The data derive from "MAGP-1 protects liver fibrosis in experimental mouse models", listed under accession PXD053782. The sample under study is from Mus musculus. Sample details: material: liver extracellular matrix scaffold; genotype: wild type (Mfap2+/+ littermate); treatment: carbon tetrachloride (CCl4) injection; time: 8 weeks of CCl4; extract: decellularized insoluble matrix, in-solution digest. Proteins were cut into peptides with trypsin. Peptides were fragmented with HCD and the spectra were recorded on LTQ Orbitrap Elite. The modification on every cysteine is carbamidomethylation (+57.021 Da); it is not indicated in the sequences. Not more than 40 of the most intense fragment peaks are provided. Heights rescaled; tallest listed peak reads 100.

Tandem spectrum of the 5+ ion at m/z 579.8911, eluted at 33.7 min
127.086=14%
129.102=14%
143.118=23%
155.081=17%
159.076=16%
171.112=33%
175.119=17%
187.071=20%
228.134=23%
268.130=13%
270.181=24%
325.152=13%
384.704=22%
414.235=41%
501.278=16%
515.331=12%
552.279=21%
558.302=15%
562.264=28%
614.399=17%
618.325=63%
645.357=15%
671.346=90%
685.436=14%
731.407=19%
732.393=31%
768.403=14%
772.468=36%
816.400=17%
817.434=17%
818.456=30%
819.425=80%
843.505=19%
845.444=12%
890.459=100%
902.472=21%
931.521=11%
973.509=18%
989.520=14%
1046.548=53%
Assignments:
143.118: a2+
171.112: b2+
175.119: y1+
268.130: internal GPP[Oxidation]
325.152: internal GPP[Oxidation]G
384.704: y8++
501.278: y5+
558.302: y6+
671.346: y7+
768.403: y8+
845.444: b10-H2O+
First choice: GLTGPIGPP[Oxidation]GPAGAP[Oxidation]GDKGEAGPSGPP[Oxidation]GPTGAR
Chance of being right: 0.30
Other candidates: something else 0.70